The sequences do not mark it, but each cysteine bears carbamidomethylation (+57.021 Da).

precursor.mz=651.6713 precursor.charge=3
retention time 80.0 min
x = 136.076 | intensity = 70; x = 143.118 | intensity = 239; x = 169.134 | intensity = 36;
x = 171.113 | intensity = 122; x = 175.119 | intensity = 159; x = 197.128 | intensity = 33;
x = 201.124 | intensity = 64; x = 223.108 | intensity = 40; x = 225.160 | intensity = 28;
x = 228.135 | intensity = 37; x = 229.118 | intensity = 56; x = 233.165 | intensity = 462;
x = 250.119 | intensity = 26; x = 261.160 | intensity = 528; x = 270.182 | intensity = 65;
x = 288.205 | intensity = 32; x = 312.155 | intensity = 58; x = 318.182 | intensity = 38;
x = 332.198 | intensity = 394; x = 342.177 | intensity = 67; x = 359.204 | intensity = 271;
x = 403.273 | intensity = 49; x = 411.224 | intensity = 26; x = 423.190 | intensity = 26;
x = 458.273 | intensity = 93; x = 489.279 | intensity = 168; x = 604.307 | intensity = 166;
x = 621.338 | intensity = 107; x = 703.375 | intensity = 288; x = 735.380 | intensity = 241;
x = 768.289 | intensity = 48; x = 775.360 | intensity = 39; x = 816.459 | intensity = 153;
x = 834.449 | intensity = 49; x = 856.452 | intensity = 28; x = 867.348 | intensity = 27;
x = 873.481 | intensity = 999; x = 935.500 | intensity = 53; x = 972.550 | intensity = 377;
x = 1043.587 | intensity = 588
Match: IDFQHAHGLQELEFIR [high, 90%]
Modified residues: none
Molecular formula: C89H133N25O25
Precursor error: +0.8 ppm
Bonds covered: 4 of 15
Protein's organism: Homo sapiens
Neutral mass: 1951.992 Da
Residues the ladder does not order: I1-D2, F3-A6, H7-F14
Matched peaks: y1 (175.119), y10++ (621.338), a2 (201.124), b5-H2O++ (312.155), b2 (229.118), y2 (288.205)
Likely interfering peptide: FLAVGLVDNTVR, 2+, precursor 652.37. Ions: b2 (261.160), b3 (332.198), y4 (489.279), y5 (604.307), y6 (703.375), y7 (816.459), y8 (873.481), y9 (972.550), y10 (1043.587)

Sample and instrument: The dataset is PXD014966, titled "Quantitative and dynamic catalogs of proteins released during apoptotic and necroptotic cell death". Species sampled: Homo sapiens. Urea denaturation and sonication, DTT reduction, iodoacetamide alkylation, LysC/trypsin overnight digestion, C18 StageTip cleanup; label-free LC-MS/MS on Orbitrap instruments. Recorded for this sample: time: 3 h; method: label-free. Digestion protease: trypsin. Peptides were fragmented with HCD.